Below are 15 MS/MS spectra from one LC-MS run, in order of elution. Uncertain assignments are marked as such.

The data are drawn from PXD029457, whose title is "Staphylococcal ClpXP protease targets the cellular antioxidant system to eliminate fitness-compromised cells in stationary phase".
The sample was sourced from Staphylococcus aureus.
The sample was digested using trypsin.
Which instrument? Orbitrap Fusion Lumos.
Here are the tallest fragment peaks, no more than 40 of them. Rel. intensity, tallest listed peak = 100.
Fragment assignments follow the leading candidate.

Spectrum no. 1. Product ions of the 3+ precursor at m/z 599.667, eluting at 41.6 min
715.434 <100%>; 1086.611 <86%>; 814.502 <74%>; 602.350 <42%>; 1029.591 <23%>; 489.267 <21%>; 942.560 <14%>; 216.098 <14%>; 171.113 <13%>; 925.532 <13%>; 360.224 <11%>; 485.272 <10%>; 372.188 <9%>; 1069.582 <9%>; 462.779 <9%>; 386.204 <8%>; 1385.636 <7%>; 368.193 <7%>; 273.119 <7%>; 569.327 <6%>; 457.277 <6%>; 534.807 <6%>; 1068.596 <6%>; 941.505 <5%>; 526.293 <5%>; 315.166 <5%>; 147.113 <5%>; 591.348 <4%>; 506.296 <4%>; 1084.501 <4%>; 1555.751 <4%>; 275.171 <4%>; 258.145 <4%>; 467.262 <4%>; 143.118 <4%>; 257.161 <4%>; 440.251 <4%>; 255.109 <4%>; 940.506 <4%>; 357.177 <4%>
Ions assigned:
y1: 147.113
y3: 360.224
y5: 602.350
b3: 357.177
y8-H2O(2+): 462.779
y9-H2O(2+): 506.296
a2: 216.098
internal-SNL: 315.166
First choice: DQLPSNLSIARELNVK, fair

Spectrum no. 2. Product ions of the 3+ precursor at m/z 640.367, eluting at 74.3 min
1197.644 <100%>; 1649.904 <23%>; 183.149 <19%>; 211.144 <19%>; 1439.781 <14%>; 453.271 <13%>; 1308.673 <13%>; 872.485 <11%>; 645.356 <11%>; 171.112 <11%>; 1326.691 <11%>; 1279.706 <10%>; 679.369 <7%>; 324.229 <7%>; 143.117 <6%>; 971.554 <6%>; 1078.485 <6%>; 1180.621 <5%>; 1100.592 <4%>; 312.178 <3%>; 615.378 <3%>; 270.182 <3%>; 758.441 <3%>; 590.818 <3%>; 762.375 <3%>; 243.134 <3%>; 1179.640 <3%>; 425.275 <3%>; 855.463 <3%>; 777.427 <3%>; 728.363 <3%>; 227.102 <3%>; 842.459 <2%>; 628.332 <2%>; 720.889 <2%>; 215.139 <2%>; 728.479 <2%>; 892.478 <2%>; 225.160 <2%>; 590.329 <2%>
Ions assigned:
y5: 645.356
y6: 758.441
y7: 872.485
y8: 971.554
y9: 1100.592
y10: 1197.644
y11: 1326.691
y12: 1439.781
y14: 1649.904
b2: 171.112
b3: 270.182
y5-NH3: 628.332
y7-NH3: 855.463
y10-H2O: 1179.640
y10-NH3: 1180.621
y10-H2O(2+): 590.329
y10-NH3(2+): 590.818
y11-H2O: 1308.673
a2: 143.117
internal-PI-CO: 183.149
internal-PI: 211.144
internal-IE-CO: 215.139
internal-EP: 227.102
internal-IE: 243.134
internal-PII: 324.229
internal-PIIE: 453.271
internal-PIIEPE: 679.369
First choice: GLVPIIEPEVNINAK[+70.0419]DK, fair

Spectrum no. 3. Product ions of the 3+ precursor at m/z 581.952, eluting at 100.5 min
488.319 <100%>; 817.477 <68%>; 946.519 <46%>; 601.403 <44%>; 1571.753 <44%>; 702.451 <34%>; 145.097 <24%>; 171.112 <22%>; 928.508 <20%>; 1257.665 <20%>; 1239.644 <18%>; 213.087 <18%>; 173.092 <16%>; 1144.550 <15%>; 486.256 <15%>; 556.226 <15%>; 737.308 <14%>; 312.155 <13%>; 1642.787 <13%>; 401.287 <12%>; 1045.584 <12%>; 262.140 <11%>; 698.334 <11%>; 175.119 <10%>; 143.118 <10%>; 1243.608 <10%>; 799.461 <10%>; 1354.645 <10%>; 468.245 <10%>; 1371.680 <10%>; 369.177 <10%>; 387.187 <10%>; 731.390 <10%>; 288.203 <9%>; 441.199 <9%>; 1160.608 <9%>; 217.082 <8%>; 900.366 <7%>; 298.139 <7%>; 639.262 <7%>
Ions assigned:
y2: 262.140
y6: 731.390
y9: 1144.550
y10: 1243.608
y11: 1371.680
y13: 1571.753
y14: 1642.787
b2: 173.092
b7: 737.308
b8: 900.366
y11-NH3: 1354.645
a2: 145.097
First choice: TAAEQVDYLEQLVDK with a sodium ion in place of a proton (+21.982 Da) (unlocalised), good

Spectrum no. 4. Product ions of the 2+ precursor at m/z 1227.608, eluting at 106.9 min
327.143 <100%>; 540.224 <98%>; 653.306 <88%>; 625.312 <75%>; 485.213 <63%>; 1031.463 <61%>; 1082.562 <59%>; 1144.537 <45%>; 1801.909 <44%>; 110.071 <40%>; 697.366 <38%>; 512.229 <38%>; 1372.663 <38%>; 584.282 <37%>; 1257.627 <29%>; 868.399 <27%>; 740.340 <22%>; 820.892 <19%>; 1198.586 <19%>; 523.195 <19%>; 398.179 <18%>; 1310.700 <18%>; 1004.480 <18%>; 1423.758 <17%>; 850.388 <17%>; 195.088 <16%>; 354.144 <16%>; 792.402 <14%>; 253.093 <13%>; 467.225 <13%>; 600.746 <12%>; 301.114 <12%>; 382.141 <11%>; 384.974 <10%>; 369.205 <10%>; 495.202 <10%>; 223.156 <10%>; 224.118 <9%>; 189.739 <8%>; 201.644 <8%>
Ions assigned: nothing assigned
First choice: none found

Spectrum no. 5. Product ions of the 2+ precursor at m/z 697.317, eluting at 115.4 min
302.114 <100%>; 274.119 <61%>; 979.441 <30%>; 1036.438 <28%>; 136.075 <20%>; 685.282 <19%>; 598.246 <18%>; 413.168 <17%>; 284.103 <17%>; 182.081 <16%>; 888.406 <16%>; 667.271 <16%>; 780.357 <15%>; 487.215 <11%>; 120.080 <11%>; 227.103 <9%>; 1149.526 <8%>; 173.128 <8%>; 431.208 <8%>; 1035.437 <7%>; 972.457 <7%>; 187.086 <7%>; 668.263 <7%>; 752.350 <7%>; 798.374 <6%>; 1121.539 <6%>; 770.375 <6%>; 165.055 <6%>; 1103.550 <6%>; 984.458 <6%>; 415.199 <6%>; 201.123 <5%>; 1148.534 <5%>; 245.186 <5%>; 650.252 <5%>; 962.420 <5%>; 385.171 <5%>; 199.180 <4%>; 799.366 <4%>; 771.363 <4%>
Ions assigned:
y1: 182.081
y9: 979.441
b2: 302.114
b3: 415.199
y9-NH3: 962.420
b2-H2O: 284.103
a2: 274.119
internal-SL-CO: 173.128
internal-SL: 201.123
internal-PE: 227.103
internal-PEGE: 413.168
internal-PEGEGQ: 598.246
imm Y: 136.075
First choice: DWIPEGEGQSLY, tentative

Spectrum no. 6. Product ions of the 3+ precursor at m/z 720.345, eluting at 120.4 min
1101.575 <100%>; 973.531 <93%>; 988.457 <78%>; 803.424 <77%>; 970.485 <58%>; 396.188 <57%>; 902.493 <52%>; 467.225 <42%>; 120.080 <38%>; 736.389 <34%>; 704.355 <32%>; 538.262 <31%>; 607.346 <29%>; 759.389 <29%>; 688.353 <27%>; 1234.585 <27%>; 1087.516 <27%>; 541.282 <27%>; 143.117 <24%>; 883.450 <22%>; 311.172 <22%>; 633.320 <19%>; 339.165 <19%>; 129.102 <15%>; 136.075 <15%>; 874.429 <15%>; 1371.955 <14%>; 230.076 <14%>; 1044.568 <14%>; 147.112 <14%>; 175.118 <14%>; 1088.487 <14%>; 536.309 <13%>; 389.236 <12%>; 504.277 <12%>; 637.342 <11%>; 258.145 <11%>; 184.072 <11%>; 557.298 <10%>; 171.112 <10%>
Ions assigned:
y1: 147.112
y3: 389.236
y4: 536.309
y5: 607.346
y6: 736.389
y7: 883.450
y8: 970.485
b2: 171.112
b3: 258.145
b6: 557.298
y1-H2O: 129.102
a2: 143.117
imm F: 120.080
First choice: AVSDLANGEAEMSFEAFLEK via the M+1 peak, good or AVSDLAN[+0.9840]GEAEMSFEAFLEK, speculative
The 1 Da shift has two readings: isotope or deamidation.

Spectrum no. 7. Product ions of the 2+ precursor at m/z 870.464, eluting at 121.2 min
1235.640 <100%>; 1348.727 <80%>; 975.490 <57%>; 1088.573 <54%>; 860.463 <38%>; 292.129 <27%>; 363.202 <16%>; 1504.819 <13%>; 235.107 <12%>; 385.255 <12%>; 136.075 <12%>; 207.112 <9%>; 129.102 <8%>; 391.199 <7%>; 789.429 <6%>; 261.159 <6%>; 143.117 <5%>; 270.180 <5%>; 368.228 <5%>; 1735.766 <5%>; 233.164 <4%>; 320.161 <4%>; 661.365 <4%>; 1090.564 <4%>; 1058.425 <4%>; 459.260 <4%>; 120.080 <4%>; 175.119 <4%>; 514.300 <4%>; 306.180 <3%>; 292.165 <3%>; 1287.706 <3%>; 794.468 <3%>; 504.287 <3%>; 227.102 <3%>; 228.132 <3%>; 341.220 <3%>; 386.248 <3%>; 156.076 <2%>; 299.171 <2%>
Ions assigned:
y1: 175.119
y3: 385.255
y4: 514.300
y5: 661.365
y6: 789.429
y7: 860.463
y8: 975.490
y9: 1088.573
y10: 1235.640
y11: 1348.727
y13: 1504.819
b2: 235.107
b3: 292.129
b4: 391.199
b5: 504.287
y3-NH3: 368.228
a2: 207.112
a4: 363.202
internal-EP: 227.102
internal-LF-CO: 233.164
internal-LF: 261.159
internal-GVL: 270.180
internal-YGV: 320.161
imm F: 120.080
imm Y: 136.075
First choice: AYGVLFIDAQFEPLR via the M+1 peak, firm

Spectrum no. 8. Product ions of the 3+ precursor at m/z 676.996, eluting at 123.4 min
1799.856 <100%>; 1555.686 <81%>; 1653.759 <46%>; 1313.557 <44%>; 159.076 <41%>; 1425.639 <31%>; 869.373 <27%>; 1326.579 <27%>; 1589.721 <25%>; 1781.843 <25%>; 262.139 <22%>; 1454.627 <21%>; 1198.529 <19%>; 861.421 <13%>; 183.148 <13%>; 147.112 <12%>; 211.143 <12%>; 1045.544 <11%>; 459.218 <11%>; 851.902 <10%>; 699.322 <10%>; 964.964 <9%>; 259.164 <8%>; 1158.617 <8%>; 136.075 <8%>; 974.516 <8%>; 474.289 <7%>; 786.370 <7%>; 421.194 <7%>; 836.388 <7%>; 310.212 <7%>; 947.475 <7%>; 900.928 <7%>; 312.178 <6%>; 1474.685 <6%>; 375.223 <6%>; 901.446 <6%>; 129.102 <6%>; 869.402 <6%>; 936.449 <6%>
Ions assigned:
y1: 147.112
y2: 262.139
y3: 375.223
y4: 474.289
y13: 1589.721
y14(2+): 851.902
y15: 1799.856
b2: 159.076
b10: 1045.544
b11: 1198.529
b12: 1313.557
b14: 1555.686
y1-H2O: 129.102
y15-H2O: 1781.843
internal-PL-CO: 183.148
internal-PL: 211.143
internal-PLV: 310.212
imm Y: 136.075
First choice: TGAPLVYELTDDLEVIDK with a calcium ion in place of two protons (+37.947 Da) (unlocalised), good

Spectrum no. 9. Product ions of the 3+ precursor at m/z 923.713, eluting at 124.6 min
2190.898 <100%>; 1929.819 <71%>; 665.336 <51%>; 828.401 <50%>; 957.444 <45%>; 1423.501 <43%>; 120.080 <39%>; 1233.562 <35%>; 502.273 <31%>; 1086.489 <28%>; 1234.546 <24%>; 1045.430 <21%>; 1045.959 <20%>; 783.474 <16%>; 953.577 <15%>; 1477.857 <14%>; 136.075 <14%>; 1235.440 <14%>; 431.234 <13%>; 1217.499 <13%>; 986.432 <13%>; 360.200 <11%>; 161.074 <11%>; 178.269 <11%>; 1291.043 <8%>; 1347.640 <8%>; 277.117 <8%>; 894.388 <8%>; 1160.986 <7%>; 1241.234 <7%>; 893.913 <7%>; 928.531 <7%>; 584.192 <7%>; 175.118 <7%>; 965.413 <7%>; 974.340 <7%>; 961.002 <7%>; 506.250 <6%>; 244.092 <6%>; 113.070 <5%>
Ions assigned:
y1: 175.118
y3: 360.200
y4: 431.234
y5: 502.273
y6: 665.336
y7: 828.401
y8: 957.444
y9: 1086.489
y10: 1233.562
y16: 1929.819
y16(2+): 965.413
y17(2+): 1045.430
y18: 2190.898
y20(2+): 1217.499
y21(2+): 1291.043
b12: 1423.501
a2: 161.074
internal-NE: 244.092
internal-FE: 277.117
internal-PSFD[+21.9819]D: 584.192
imm F: 120.080
imm Y: 136.075
First choice: GMFNETC[+57.0215]PSFDDIFEEYYAAGQR, carrying a sodium ion in place of a proton (+21.982 Da) at an undetermined site, good

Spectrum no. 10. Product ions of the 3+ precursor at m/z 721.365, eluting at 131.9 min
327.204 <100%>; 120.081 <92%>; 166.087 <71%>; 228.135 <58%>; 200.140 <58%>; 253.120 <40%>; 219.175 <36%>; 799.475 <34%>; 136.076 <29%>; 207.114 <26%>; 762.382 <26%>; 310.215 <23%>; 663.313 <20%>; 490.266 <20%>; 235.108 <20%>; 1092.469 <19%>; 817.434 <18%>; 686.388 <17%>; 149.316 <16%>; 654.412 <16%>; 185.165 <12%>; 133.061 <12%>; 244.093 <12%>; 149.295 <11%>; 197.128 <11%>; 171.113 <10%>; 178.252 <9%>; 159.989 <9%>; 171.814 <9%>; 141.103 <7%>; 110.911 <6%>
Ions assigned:
y1: 166.087
y2: 253.120
b2: 228.135
b3: 327.204
b4: 490.266
b6: 686.388
b7: 799.475
y2-H2O: 235.108
a2: 200.140
internal-PV: 197.128
internal-DQ: 244.093
internal-PVL: 310.215
imm F: 120.081
imm Y: 136.076
First choice: NLVYPVLVDQYQTAGTFSF, good

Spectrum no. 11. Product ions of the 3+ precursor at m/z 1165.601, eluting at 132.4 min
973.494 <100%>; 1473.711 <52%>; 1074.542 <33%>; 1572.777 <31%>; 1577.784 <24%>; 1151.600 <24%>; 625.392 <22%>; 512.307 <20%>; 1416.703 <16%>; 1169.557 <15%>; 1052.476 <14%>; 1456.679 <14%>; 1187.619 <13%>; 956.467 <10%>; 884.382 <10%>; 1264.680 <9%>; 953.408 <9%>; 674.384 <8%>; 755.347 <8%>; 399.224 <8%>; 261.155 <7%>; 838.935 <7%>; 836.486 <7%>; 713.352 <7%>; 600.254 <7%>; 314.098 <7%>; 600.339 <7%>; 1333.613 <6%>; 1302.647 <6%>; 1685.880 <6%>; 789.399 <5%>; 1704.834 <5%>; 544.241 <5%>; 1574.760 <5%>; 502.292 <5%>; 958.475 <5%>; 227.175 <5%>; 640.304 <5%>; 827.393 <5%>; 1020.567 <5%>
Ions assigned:
y2: 261.155
y4: 502.292
y6: 674.384
y7: 789.399
y9: 973.494
y10: 1074.542
y11: 1187.619
y12: 1302.647
y13: 1416.703
y14: 1473.711
y15: 1572.777
y16: 1685.880
b2: 227.175
b5: 512.307
b6: 625.392
b8: 836.486
b10: 1020.567
y9-NH3: 956.467
y14-NH3: 1456.679
internal-LGVE: 399.224
First choice: ILGVELPNPSM[+15.9949]IDESVVIVGNDLTPSDTAQLNK, firm

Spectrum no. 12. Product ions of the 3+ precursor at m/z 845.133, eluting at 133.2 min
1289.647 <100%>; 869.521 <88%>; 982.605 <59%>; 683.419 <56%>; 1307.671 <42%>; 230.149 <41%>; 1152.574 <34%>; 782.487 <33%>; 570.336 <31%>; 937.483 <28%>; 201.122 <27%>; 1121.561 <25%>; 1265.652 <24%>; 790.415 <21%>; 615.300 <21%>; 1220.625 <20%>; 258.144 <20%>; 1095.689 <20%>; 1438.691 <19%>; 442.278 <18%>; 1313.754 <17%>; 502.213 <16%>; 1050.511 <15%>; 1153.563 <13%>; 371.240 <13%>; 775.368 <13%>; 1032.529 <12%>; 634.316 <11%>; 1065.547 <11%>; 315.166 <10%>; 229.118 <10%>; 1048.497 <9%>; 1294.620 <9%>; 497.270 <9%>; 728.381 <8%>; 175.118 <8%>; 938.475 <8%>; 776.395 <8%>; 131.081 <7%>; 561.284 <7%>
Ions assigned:
y1: 175.118
y3: 371.240
y4: 442.278
y5: 570.336
y6: 683.419
y7: 782.487
y8: 869.521
y9: 982.605
y10: 1095.689
y12: 1313.754
b2: 201.122
b3: 258.144
b11: 1121.561
b11(2+): 561.284
b12: 1220.625
b13: 1307.671
b14: 1438.691
b15(2+): 776.395
b13-H2O: 1289.647
a3: 230.149
First choice: TVGSLPSH[+57.0215]DGLVSMLLSVLQAPVR, speculative or [+57.0215]-TVGSLPSHDGLVSMLLSVLQAPVR, speculative
Too few site-determining ions to place the modification firmly.

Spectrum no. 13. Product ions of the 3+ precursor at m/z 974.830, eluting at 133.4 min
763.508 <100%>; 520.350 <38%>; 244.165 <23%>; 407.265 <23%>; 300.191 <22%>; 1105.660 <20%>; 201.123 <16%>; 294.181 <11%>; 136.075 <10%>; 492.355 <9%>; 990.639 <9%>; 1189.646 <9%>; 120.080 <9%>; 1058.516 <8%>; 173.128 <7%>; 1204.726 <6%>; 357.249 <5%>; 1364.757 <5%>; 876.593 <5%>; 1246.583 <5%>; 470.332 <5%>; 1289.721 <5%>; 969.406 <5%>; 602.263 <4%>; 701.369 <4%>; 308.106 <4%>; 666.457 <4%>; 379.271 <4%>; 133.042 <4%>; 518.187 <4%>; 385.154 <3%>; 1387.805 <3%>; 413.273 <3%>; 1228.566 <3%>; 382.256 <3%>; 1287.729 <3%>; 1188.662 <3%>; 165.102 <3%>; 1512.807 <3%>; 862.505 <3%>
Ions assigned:
y2: 244.165
y3: 357.249
y4: 470.332
y6: 666.457
y7: 763.508
y7(2+): 382.256
y8: 876.593
y9: 990.639
y10: 1105.660
y11: 1204.726
y12: 1364.757
b2: 201.123
b3: 300.191
b4: 413.273
b6: 701.369
b9: 1058.516
b11: 1246.583
b11-H2O: 1228.566
a2: 173.128
internal-PPV: 294.181
internal-FC[+57.0215]: 308.106
internal-LPPV: 407.265
internal-C[+57.0215]LED: 518.187
internal-PPVLL: 520.350
imm F: 120.080
imm C(cam): 133.042
imm Y: 136.075
First choice: SLVIQC[+57.0215]LEDMGYFC[+57.0215]VDNLPPVLLPK via the M+2 peak, firm

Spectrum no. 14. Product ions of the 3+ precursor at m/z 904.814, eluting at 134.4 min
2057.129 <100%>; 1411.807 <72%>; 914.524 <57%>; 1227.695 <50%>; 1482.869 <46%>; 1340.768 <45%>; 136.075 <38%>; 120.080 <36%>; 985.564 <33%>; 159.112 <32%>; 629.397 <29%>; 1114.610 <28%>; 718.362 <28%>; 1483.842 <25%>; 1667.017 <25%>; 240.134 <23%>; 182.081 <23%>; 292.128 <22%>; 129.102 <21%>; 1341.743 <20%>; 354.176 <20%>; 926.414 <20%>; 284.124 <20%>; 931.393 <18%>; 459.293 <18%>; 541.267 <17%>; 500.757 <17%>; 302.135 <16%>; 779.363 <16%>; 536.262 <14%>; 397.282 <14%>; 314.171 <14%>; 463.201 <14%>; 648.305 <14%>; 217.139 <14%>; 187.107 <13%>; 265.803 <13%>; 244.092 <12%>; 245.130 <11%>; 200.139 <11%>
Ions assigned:
y3: 459.293
y5: 629.397
y8: 914.524
y9: 985.564
y10: 1114.610
y11: 1227.695
y12: 1340.768
y13: 1411.807
y14: 1482.869
b2: 187.107
b3: 302.135
b6: 541.267
y1-H2O: 129.102
b3-H2O: 284.124
a2: 159.112
internal-PAA: 240.134
internal-LEA: 314.171
internal-PAAN: 354.176
internal-PYMA: 463.201
imm Y: 136.075
First choice: SVDPAANPYMALAAILEAGLDGIK[+70.0419]NK, speculative

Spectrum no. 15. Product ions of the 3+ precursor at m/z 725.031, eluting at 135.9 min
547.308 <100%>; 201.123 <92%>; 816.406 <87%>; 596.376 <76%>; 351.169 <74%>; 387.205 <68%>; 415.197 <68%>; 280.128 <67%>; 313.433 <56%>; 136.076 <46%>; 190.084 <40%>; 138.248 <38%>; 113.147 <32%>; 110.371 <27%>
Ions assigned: nothing assigned
First choice: no confident match